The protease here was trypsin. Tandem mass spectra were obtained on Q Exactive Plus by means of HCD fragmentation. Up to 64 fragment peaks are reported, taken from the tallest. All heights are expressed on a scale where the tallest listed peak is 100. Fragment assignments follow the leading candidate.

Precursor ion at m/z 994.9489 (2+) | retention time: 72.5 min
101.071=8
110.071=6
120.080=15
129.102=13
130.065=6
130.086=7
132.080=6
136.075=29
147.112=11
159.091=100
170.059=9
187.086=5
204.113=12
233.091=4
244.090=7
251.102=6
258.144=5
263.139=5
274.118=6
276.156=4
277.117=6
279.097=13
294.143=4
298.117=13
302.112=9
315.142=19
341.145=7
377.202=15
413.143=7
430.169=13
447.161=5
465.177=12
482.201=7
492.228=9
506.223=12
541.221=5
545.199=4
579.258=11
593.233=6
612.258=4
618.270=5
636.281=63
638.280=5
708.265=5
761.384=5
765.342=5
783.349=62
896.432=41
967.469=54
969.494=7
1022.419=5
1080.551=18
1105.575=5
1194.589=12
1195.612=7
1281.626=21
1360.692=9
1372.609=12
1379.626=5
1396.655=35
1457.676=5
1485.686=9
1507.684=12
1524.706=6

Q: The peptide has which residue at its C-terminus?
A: Lysine (K)

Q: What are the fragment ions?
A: {"159.091": "Imm-W", "636.281": "y6", "783.349": "y7", "967.469": "y9", "896.432": "y8", "1396.655": "y13", "136.075": "Imm-Y", "1281.626": "y12", "315.142": "int. WQ", "1080.551": "y10", "120.080": "Imm-F", "377.202": "y3", "279.097": "b2", "430.169": "int. DWQ", "129.102": "y1-H2O", "1194.589": "y11", "465.177": "b3", "1507.684": "y14-NH3", "579.258": "y5", "147.112": "y1", "492.228": "y4", "302.112": "int. DW", "101.071": "Imm-Q", "130.086": "y1-NH3", "244.090": "int. QD", "251.102": "a2", "1524.706": "y14", "274.118": "int. DW-CO", "593.233": "b4", "258.144": "y2-H2O", "1022.419": "b8", "447.161": "b3-H2O", "708.265": "b5", "765.342": "y7-H2O", "618.270": "y6-H2O", "1379.626": "y13-NH3", "545.199": "int. DWQD", "276.156": "y2"}

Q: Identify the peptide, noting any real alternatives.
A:
1. YDWQDSNLALFGSDTEK [almost certain, 99%]

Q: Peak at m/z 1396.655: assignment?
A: The signal at m/z 1396.655 is annotated y13: the last 13 residues (DSNLALFGSDTEK), charge 1+.